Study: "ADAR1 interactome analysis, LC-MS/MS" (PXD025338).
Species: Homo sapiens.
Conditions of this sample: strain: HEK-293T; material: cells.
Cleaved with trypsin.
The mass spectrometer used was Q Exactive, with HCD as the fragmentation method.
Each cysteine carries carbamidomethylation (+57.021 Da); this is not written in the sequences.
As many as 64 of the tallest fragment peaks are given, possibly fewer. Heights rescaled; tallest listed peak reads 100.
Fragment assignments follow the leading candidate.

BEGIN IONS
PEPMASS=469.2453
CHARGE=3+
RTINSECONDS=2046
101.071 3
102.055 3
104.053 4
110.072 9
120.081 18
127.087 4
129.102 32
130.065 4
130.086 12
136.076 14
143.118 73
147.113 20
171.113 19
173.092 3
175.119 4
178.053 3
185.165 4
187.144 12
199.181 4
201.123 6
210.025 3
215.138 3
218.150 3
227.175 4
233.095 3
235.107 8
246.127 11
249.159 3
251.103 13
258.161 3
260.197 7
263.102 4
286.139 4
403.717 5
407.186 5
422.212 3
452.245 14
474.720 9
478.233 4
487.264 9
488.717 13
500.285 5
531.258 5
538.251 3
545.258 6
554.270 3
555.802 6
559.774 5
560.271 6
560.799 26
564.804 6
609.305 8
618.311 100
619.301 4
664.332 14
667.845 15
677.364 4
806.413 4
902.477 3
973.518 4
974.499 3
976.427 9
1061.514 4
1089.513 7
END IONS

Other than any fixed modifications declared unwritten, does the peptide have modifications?
No.

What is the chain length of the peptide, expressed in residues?
12 residues long.

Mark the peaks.
102.055 imm E, 110.072 imm H, 120.081 imm F, 129.102 y1-H2O, 130.086 y1-NH3, 136.076 imm Y, 143.118 a2, 147.113 y1, 171.113 b2, 235.107 internal DF-CO, 260.197 y2, 263.102 internal DF, 286.139 b3, 487.264 y8²⁺, 560.799 y9²⁺, 609.305 y10-H2O²⁺, 618.311 y10²⁺, 667.845 y11²⁺, 902.477 y7, 973.518 y8

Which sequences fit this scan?
AVDFAERHGYIK
Confidence in the match: 99%